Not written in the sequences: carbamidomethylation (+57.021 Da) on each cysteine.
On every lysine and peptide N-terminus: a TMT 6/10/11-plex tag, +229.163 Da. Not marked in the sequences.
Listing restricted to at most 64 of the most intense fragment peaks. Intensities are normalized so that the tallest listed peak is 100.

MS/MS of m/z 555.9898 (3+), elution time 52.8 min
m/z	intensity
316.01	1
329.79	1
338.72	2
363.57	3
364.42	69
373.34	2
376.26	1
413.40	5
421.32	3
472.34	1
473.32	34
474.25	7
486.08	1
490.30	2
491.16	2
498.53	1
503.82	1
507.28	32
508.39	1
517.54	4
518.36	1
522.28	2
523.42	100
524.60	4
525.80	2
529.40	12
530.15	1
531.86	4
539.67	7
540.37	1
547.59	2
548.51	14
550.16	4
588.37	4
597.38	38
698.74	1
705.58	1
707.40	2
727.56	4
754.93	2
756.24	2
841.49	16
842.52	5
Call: AKS[+79.9663]PGVDPK (99%)
PTMs: phosphorylation on S3; Elemental formula: C63[13C]12H128N14[15N]3O22P; Theoretical neutral mass: 1664.9471 Da; Intensity explained: 74%; Bonds covered: 4 of 8; Protein match: Protein piccolo (Pclo, Q9QYX7); Protein's organism: Mus musculus; Observed mass: 1664.948 Da
Labelled peaks:
y2 +PK: 473.32
y3 +D: 588.37
y6 +PGV: 841.49
y6++: 421.32
b5++: 490.30
b7++ +VD: 597.38
b3-H3PO4: 727.56
b3-H3PO4++: 364.42
b7-H3PO4++: 548.51
p-H3PO4+++: 523.42
p-H2O+++: 550.16
y2 isotope: 474.25
y6 isotope: 842.52

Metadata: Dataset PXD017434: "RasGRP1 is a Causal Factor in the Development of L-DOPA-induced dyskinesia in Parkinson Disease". Material from Mus musculus was analysed. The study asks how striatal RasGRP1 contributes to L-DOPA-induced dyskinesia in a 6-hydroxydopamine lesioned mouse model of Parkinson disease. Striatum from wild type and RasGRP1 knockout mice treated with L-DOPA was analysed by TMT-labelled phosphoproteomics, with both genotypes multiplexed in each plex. Proteins were proteolysed with trypsin. Fragmentation by CID; spectra measured on Orbitrap Fusion. Fragment masses are of low resolution, good to about 0.5 m/z.